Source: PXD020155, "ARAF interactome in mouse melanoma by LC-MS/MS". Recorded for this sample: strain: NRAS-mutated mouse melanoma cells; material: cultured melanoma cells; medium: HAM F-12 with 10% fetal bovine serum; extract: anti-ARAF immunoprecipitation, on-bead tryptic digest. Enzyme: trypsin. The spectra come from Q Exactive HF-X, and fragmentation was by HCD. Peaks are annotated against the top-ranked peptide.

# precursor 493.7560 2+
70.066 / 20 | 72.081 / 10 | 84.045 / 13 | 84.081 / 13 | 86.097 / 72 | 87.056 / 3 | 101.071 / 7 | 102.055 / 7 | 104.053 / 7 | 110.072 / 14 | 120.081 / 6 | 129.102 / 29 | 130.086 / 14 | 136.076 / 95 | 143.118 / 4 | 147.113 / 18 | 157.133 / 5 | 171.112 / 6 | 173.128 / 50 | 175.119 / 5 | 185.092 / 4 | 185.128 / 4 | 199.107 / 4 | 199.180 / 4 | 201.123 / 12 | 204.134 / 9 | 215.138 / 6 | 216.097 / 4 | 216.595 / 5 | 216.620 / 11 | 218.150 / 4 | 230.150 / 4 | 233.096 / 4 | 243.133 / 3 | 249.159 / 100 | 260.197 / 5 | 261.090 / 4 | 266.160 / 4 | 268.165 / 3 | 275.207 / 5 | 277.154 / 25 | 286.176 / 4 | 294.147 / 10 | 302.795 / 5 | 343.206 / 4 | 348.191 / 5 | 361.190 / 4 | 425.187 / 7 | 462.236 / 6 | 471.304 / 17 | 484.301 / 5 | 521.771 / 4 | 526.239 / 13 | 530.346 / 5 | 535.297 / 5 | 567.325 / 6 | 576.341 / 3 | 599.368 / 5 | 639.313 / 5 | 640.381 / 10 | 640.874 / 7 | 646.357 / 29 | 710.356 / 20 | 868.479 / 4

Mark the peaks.
mz,ion
147.113,y1 +K
294.147,y2 +M[+15.9949]
425.187,y3 +M
526.239,y4 +T
639.313,y5 +I
710.356,y6 +A
277.154,b2 +YI
348.191,b3 +A
129.102,y1-H2O
130.086,y1-NH3
230.150,y2-CH4SO
361.190,y3-CH4SO
462.236,y4-CH4SO
646.357,y6-CH4SO
249.159,a2
157.133,internal IA-CO
185.128,internal IA
215.138,internal IT
233.096,internal TM
268.165,internal AIT-H2O
286.176,internal AIT
84.081,imm(K-NH3)
86.097,imm(L/I)
104.053,imm(M)
136.076,imm(Y)

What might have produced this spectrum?
YIAITMM[+15.9949]K (95%)

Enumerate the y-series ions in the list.
y1, y2, y3, y4, y5 and y6.

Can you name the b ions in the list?
b2 and b3.

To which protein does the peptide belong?
E3 ubiquitin-protein ligase MYCBP2 (Mycbp2, Q7TPH6), residues 2365 to 2372.